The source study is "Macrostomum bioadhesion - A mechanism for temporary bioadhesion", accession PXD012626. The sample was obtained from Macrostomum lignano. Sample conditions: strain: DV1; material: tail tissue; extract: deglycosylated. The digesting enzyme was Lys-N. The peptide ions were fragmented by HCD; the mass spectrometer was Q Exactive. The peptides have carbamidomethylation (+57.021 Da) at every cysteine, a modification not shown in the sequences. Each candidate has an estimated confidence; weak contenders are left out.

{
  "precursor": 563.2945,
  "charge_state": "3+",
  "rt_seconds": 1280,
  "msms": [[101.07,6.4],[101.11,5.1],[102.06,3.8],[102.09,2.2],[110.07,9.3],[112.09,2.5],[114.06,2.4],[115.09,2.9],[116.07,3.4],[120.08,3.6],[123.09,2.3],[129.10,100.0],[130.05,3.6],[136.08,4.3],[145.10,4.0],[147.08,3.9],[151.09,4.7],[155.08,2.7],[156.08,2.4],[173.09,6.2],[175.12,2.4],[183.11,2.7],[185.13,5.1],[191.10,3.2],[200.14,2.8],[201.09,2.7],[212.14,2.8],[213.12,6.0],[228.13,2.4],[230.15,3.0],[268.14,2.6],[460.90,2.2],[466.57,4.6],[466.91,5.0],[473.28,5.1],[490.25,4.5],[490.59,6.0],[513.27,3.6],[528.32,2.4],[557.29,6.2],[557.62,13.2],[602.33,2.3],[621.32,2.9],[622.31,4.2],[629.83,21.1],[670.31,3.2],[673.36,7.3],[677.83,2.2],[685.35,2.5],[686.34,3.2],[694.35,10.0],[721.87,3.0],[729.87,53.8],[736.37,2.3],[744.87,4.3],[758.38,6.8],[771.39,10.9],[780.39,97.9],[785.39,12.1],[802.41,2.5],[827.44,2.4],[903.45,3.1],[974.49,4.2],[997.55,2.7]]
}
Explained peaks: 473.28 -> y4, 602.33 -> y5, 673.36 -> y6, 802.41 -> y7, 903.45 -> y8, 974.49 -> y9, 629.83 -> y11^2+, 694.35 -> y12^2+, 729.87 -> y13^2+, 780.39 -> y14^2+, 230.15 -> b2, 785.39 -> y7-NH3, 621.32 -> y11-NH3^2+, 685.35 -> y12-H2O^2+, 771.39 -> y14-H2O^2+, 212.14 -> b2-H2O, 213.12 -> b2-NH3, 101.11 -> a1, 557.29 -> precursor-H2O^3+, 557.62 -> precursor-NH3^3+, 145.10 -> int(TA-CO), 155.08 -> int(TA-H2O), 173.09 -> int(TA), 200.14 -> int(QV-CO), 201.09 -> int(AE), 228.13 -> int(QV), 101.07 -> immonium Q, 102.06 -> immonium E, 112.09 -> immonium R-NH3
Suggested sequence: KTAEQRATEAERQVA (confidence 99%)
PTMs: none
Molecular formula: C68H118N24O26
Error: -1.9 ppm
Matched intensity: 58%
Backbone bonds with an ion: 10 of 14
Order not fixed by the main ion series: Q5-R6, R12-A15